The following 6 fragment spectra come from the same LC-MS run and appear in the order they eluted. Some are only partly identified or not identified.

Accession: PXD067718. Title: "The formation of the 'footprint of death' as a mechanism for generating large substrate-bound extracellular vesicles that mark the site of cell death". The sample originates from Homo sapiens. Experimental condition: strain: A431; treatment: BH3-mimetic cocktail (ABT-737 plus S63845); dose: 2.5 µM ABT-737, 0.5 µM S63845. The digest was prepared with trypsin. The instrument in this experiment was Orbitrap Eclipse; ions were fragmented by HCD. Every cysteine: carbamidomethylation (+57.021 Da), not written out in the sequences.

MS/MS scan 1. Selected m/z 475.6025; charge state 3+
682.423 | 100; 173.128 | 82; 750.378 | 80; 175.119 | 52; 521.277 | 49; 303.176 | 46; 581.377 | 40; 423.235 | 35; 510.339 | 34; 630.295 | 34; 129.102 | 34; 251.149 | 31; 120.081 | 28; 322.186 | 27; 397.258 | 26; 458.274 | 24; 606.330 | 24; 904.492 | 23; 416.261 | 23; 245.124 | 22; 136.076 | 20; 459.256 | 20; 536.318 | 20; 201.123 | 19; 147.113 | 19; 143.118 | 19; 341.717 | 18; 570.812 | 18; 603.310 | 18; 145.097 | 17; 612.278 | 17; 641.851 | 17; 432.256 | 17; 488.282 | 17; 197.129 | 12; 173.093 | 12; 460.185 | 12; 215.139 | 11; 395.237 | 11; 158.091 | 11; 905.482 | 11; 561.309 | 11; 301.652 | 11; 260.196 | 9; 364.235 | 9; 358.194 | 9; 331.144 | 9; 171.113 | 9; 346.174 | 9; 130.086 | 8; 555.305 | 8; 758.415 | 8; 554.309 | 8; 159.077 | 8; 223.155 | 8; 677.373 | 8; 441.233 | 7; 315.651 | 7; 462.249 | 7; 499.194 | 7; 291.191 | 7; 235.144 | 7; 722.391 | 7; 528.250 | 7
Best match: [+42.0106]-CKELGITALHIK - 85%
Elemental formula: C63H109N17O18S
Theoretical neutral mass: 1423.7857 Da
Precursor mass error: -0.0 ppm
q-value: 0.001
Peak identities: y1+ at 147.113, y2+ at 260.196, y3+ at 397.258, y4+ at 510.339, y5+ at 581.377, y5++ at 291.191, y6+ at 682.423, y6++ at 341.717, b2+ at 331.144, b3+ at 460.185, b5+ at 630.295, b5++ at 315.651, y1-H2O+ at 129.102, y1-NH3+ at 130.086, b5-H2O+ at 612.278, internal ALH at 322.186, internal LHI at 364.235, internal TALH at 423.235

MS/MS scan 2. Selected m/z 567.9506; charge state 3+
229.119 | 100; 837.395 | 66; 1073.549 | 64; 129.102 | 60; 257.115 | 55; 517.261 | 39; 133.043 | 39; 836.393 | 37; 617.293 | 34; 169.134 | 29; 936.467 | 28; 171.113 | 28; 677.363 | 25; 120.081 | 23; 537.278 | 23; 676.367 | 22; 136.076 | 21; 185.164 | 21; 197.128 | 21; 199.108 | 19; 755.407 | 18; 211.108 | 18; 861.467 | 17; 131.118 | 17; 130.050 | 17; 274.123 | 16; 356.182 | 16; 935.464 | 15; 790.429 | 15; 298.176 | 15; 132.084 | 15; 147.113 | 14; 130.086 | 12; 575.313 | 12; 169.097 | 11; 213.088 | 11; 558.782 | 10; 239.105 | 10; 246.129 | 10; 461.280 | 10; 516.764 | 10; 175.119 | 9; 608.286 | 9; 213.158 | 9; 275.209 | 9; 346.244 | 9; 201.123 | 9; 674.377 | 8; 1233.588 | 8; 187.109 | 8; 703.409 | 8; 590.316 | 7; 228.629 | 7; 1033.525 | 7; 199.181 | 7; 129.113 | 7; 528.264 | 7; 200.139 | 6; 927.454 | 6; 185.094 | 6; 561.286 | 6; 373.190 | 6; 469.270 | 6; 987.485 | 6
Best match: [+42.0106]-DVVICPDASLEDAKK - 70%
Peak identities: y1+ at 147.113, y2+ at 275.209, y3+ at 346.244, y4+ at 461.280, y5+ at 590.316, y6+ at 703.409, y7+ at 790.429, y8+ at 861.467, y10+ at 1073.549, y10++ at 537.278, y11+ at 1233.588, y11++ at 617.293, b2+ at 257.115, b3+ at 356.182, b4+ at 469.270, y1-H2O+ at 129.102, y1-NH3+ at 130.086, y10-H2O++ at 528.264, y11-H2O++ at 608.286, b2-H2O+ at 239.105, a1+ at 130.050, a2+ at 229.119, internal VIC at 373.190, imm C(cam) at 133.043

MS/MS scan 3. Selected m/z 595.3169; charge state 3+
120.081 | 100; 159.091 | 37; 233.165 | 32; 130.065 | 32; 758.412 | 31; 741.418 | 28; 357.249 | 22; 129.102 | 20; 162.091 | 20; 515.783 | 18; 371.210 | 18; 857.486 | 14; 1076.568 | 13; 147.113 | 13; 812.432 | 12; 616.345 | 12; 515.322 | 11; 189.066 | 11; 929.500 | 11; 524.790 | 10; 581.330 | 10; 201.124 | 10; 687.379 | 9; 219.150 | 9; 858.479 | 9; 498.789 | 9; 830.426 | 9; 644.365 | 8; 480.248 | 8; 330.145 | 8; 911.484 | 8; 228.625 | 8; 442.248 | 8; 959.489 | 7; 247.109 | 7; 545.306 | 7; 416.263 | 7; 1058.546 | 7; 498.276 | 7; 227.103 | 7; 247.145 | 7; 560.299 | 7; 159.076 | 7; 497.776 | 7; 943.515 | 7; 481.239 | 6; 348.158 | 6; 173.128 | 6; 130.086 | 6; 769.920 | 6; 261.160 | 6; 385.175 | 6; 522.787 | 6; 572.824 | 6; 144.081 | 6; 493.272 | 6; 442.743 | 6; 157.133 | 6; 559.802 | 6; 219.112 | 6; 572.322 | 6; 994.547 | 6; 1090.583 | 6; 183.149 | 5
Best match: [+42.0106]-FGTVLTEHVAAAELGAR - 80%
Peak identities: y4+ at 416.263, y5+ at 545.306, y6+ at 616.345, y7+ at 687.379, y8+ at 758.412, y9+ at 857.486, y10+ at 994.547, y10++ at 497.776, b2+ at 247.109, b3+ at 348.158, b3-H2O+ at 330.145, a1+ at 162.091, a2+ at 219.112, internal LTEH at 481.239, imm F at 120.081, y10++ iso1 at 498.276

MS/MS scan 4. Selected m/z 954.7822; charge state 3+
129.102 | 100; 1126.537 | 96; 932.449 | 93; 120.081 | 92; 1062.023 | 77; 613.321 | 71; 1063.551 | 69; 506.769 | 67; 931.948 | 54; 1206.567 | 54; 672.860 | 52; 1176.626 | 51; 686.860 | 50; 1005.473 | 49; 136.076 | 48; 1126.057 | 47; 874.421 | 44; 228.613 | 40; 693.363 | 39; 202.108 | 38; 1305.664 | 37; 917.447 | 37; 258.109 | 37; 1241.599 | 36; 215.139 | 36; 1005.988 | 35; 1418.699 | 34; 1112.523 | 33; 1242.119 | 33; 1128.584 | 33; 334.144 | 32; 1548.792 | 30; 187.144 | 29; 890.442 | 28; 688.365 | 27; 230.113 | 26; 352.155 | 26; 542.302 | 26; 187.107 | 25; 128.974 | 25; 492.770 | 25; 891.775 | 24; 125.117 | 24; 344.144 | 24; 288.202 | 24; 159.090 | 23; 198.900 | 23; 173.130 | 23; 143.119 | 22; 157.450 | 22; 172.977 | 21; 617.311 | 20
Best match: RRDTAQQGVVNFPYDDFIQCVM[+15.9949]SV as its M+1 isotope - 70% or RRDTAQQGVVNFPYDDFIQ[+0.9840]CVM[+15.9949]SV - 20%
Peak identities, assuming the first: y3+ at 352.155, b9++ at 506.769, b11++ at 613.321, b12++ at 686.860, b15++ at 874.421, b16++ at 931.948, b17++ at 1005.473, b18++ at 1062.023, b19++ at 1126.057, y2-H2O+ at 187.107, y3-H2O+ at 334.144, imm F at 120.081, imm Y at 136.076, b16++ iso1 at 932.449

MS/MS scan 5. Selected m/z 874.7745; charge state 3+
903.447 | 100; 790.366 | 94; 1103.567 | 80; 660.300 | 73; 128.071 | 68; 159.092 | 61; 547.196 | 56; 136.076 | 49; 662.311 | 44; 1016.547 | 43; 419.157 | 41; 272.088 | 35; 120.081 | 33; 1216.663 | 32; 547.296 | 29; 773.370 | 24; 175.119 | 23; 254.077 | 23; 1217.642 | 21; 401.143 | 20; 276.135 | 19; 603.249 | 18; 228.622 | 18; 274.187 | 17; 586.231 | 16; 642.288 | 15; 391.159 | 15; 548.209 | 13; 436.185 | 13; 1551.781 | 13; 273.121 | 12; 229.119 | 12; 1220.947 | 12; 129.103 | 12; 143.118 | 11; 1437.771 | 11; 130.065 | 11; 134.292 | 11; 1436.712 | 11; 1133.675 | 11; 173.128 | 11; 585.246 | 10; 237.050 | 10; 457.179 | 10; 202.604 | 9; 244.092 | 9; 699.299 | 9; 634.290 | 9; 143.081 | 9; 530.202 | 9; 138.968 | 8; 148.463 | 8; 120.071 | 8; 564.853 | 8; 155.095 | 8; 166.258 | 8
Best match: [+42.0106]-NDFQLIGIQDGYLSLLQDSGEVR - 85%
Elemental formula: C115H180N30O40
Theoretical neutral mass: 2621.2973 Da
Precursor mass error: +1.7 ppm
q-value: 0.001
Peak identities: y1+ at 175.119, y2+ at 274.187, y6+ at 662.311, y7+ at 790.366, y8+ at 903.447, y9+ at 1016.547, y10+ at 1103.567, y11+ at 1216.663, y13+ at 1436.712, y14+ at 1551.781, b2+ at 272.088, b3+ at 419.157, b5+ at 660.300, b6+ at 773.370, b2-H2O+ at 254.077, b3-H2O+ at 401.143, b5-H2O+ at 642.288, a2+ at 244.092, a3+ at 391.159, internal EV at 229.119, internal FQ at 276.135, imm F at 120.081, imm Y at 136.076

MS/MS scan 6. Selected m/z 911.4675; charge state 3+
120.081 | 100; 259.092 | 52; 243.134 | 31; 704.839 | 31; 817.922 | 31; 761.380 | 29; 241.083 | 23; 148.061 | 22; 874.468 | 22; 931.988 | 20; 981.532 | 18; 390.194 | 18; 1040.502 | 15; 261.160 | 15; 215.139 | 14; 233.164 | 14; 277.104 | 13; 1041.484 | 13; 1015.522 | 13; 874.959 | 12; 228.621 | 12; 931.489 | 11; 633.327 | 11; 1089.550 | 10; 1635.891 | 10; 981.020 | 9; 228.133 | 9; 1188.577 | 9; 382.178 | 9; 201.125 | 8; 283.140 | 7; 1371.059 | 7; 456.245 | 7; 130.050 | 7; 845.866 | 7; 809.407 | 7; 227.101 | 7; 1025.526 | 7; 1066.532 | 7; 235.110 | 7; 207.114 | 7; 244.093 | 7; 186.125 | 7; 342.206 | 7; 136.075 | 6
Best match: ISKDEHQDLVQDILLNVSFFLEE as its M+1 isotope - 99%
Elemental formula: C123H191N29O41
Theoretical neutral mass: 2730.3752 Da
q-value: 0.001
Peak identities: y1+ at 148.061, y2+ at 277.104, y3+ at 390.194, b2+ at 201.125, b9+ at 1066.532, b12++ at 704.839, b13++ at 761.380, b14++ at 817.922, b15++ at 874.468, b16++ at 931.489, b17++ at 981.020, y1-H2O+ at 130.050, y2-H2O+ at 259.092, b14-NH3++ at 809.407, b18-H2O++ at 1015.522, b19-NH3++ at 1089.550, internal SF-CO at 207.114, internal LE-CO at 215.139, internal VQ at 228.133, internal FL-CO at 233.164, internal SF at 235.110, internal LE at 243.134, internal QD at 244.093, internal FL at 261.160, internal DIL at 342.206, internal SFF at 382.178, internal QDLV at 456.245, imm F at 120.081, b16++ iso1 at 931.988